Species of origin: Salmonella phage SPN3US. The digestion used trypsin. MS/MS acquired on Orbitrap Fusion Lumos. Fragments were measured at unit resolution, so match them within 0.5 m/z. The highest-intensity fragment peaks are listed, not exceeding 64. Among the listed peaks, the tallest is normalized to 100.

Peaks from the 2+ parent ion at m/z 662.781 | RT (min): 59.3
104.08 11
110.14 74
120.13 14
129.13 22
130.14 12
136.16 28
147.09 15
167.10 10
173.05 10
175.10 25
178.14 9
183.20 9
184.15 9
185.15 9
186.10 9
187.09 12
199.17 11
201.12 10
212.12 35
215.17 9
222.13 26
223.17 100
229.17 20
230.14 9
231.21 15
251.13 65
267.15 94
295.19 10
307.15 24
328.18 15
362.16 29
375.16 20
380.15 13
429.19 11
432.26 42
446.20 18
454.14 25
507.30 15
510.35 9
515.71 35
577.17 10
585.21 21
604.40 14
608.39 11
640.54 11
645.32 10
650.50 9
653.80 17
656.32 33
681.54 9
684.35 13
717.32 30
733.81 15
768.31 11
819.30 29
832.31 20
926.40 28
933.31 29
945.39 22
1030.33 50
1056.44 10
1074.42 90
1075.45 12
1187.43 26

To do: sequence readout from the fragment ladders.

Charge 2+ and m/z 662.781 put the neutral mass of the precursor at 1323.547 Da.

Reading the y ions from the C-terminus, with water plus a proton (19.018) as the start:
y1 147.09: +128.07 = K/Q
y2 307.15: +160.06 = C(+57.02)
y3 454.14: +146.99 = F
y4 585.21: +131.07 = M
y5 656.32: +71.11 = A
y6 819.30: +162.98 = Y
y7 933.31: +114.01 = N
y8 1030.33: +97.02 = P
From: last y ion; to: whole peptide (MH+); difference: 294.22 = tentatively F + F, or F + M(+15.99), or M + Y, or M(+15.99) + M(+15.99), order unknown

These steps get as far as (294.22 Da)PNYAMFC(cam)(K/Q), leaving the gaps open.

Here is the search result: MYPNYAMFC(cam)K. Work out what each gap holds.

294.22 Da is MY, whose residues add up to 294.104.
The peptide's calculated mass is 1323.545 Da.

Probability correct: 99%
What each peak is:
147.09 → y1
307.15 → y2
454.14 → y3
585.21 → y4
656.32 → y5
819.30 → y6
933.31 → y7
1030.33 → y8
515.71 → y8²⁺
295.19 → b2
129.13 → y1-H2O
267.15 → a2
653.80 → prec-H2O²⁺
120.13 → immonium F
136.16 → immonium Y